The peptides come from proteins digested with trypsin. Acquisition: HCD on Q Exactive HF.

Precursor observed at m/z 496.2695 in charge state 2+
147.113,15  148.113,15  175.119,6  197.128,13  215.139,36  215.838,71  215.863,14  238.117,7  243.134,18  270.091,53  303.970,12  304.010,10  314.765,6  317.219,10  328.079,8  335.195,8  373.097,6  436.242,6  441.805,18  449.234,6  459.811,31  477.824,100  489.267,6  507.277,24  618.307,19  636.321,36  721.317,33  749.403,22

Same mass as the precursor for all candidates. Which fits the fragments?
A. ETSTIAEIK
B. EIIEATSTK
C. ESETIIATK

Option B. Totals of matched b and y ions: 1 for A, 7 for B and 1 for C.

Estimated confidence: 0.99
Peak identities:
147.113,y1
215.139,a2
243.134,b2
335.195,y3
436.242,y4
489.267,y5-H2O
507.277,y5
618.307,y6-H2O
636.321,y6
749.403,y7